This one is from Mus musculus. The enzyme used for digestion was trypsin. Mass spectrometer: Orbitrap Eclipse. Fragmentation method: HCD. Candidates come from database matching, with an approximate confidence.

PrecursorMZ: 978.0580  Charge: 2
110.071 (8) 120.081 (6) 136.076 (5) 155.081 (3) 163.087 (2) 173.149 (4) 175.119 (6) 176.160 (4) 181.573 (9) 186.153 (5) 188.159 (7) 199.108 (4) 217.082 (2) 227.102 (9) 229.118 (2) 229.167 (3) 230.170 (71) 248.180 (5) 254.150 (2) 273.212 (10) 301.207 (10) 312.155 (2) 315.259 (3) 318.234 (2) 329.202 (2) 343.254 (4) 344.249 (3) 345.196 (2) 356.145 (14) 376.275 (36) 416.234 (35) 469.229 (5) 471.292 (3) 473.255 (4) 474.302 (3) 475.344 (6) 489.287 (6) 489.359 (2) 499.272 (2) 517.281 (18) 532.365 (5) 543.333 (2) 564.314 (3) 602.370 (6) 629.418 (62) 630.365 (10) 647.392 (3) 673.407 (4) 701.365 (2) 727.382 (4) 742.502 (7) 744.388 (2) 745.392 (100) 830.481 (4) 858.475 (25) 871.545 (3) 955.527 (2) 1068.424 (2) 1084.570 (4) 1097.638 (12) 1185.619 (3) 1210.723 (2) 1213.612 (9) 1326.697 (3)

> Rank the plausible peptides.
[TMT6plex]-ADTLDLPEELPGVK[TMT6plex] (99%)

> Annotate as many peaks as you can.
155.081 -> PG internal, 199.108 -> PE-28 internal, 217.082 -> DT internal, 227.102 -> PE internal, 229.118 -> LD internal, 230.170 -> cleaved tag, 254.150 -> PGV internal, 273.212 -> a1, 301.207 -> b1, 356.145 -> PEE internal, 376.275 -> y1, 416.234 -> b2, 469.229 -> LPEE internal, 475.344 -> y2, 489.287 -> a3, 499.272 -> b3-18, 517.281 -> b3, 532.365 -> y3, 602.370 -> a4, 629.418 -> y4, 630.365 -> b4, 727.382 -> b5-18, 742.502 -> y5, 745.392 -> b5, 830.481 -> a6, 858.475 -> b6, 871.545 -> y6, 955.527 -> b7, 1084.570 -> b8, 1097.638 -> y8, 1185.619 -> a9, 1210.723 -> y9, 1213.612 -> b9, 1326.697 -> b10

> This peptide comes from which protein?
Methylmalonyl-CoA mutase, mitochondrial (Mmut, P16332), residues 74 to 87.

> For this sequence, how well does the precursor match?
-0.7 ppm, based on a calculated m/z of 978.0587.